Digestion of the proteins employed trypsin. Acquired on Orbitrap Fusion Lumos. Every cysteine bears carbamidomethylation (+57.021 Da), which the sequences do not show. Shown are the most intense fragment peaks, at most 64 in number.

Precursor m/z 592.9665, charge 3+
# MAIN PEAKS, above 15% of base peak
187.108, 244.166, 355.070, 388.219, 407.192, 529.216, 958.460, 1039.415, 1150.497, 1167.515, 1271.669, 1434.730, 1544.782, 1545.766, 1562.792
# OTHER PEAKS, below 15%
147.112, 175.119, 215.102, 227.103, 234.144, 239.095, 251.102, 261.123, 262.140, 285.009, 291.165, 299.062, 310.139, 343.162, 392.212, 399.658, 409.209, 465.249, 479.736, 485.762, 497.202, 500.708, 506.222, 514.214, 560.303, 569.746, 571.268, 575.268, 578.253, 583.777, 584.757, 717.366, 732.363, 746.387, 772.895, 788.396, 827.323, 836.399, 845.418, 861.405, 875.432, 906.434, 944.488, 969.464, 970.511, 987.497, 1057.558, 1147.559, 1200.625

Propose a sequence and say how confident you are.
1. DVQYAGRPTAASPATGSK	98%

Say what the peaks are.
1434.730: y15
1271.669: y14
1562.792: y16
1544.782: y16-H2O
187.108: a2
1545.766: y16-NH3
147.112: y1
560.303: y6
1200.625: y13
215.102: b2
392.212: y4
234.144: y2
343.162: b3
291.165: y3
772.895: y16-H2O^2
506.222: b4

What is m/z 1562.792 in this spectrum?
That's y16 at m/z 1562.792, in other words the last 16 residues (QYAGRPTAASPATGSK), charge 1+.

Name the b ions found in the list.
b2, b3 and b4.

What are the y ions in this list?
y1, y2, y3, y4, y6, y13, y14, y15 and y16.

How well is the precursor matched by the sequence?
With a calculated m/z of 592.9674, the error comes to -1.4 ppm.